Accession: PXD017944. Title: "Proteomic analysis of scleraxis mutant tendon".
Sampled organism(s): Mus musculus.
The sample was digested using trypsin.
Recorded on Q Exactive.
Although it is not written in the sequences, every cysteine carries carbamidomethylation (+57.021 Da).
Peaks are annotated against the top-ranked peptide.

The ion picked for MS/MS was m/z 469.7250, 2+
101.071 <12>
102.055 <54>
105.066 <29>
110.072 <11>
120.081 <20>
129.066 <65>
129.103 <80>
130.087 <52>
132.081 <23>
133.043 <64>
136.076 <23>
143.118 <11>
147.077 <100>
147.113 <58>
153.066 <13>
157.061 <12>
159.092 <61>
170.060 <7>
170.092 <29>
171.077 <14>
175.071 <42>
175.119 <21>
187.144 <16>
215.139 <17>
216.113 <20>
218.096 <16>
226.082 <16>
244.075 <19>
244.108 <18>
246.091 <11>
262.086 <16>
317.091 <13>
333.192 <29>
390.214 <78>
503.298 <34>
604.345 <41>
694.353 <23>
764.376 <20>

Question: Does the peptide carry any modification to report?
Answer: No, there is none to report.

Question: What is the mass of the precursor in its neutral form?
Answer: M = (m/z − 1.00728) × 2 = 937.435 Da.

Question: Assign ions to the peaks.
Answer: y1 +K = 147.113, y2 +W = 333.192, y3 +G = 390.214, y4 +I = 503.298, y5 +T = 604.345, y6 +C = 764.376, b2 +SS = 175.071, y1-H2O = 129.103, y1-NH3 = 130.087, b2-H2O = 157.061, b3-H2O = 317.091, a2 = 147.077, int(TI-CO) = 187.144, int(TI) = 215.139, int(GW-CO) = 216.113, int(CT-H2O) = 244.075, int(GW) = 244.108, int(CT) = 262.086, immonium C(cam) = 133.043, immonium W = 159.092

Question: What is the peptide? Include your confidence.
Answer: SSCTIGWK
Estimated probability: 0.99

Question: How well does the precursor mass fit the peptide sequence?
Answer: We calculate m/z 469.7237, so the error is +2.9 ppm.